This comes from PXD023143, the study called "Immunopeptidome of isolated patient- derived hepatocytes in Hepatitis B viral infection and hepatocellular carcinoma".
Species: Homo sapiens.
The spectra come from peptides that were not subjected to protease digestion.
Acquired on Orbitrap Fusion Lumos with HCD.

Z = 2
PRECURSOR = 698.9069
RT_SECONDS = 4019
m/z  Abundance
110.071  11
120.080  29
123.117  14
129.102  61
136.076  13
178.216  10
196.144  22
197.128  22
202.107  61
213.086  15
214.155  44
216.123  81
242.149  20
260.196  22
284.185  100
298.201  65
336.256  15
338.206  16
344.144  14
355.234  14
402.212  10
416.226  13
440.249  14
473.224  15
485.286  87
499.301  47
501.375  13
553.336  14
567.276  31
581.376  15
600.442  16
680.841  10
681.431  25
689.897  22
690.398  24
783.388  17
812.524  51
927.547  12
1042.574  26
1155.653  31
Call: QLLDDPDVKIKL (99%)
Mods: none
Elemental formula: C63H109N15O20
Calculated mass: 1395.7973 Da
Precursor error: +1.4 ppm
Explained intensity: 36%
Backbone bonds with an ion: 7 of 11
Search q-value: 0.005
From protein: Arylacetamide deacetylase (AADAC, P22760)
Position in protein: 201-212
Measured neutral mass: 1395.799 Da
Fragment annotation: a2 at 214.155, b2 at 242.149, y2 at 260.196, b3-NH3 at 338.206, int. LDD at 344.144, b3 at 355.234, int. PDVK at 440.249, y4 at 501.375, int. PDVKI at 553.336, b5-H2O at 567.276, y5 at 600.442, int. PDVKIK at 681.431, prec-H2O++ at 689.897, prec-H2O++ iso1 at 690.398, y7 at 812.524, y8 at 927.547, y9 at 1042.574, y10 at 1155.653